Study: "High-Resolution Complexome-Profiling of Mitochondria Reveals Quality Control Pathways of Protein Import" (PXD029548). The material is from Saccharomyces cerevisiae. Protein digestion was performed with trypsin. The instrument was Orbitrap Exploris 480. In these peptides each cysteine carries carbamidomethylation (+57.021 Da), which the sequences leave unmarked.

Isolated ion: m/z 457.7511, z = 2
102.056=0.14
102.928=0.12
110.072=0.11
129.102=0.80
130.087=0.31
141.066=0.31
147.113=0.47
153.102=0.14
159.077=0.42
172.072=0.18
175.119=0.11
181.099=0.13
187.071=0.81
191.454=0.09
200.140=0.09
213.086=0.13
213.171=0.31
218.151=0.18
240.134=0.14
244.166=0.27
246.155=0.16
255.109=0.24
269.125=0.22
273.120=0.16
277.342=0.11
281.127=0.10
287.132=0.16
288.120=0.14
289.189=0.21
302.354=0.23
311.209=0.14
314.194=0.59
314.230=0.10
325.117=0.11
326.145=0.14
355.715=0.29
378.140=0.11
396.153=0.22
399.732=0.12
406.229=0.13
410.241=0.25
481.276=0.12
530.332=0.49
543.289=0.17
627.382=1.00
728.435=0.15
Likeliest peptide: GETPAAVAAK, 99%
Mods: none; Formula: C39H67N11O14; Monoisotopic mass: 913.4869 Da; Precursor error: +0.8 ppm; Matched intensity: 59%; Bond coverage: 6 of 9; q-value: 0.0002; Taxon: Saccharomyces cerevisiae
Peak identities: 102.056 imm. E, 129.102 y1-H2O+, 130.087 y1-NH3+, 147.113 y1+, 159.077 a2+, 187.071 b2+, 200.140 y2-H2O+, 218.151 y2+, 240.134 internal PAA, 288.120 b3+, 289.189 y3+, 314.194 y7++, 355.715 y8-H2O++, 410.241 internal PAAVA, 481.276 internal PAAVAA, 530.332 y6+, 627.382 y7+, 728.435 y8+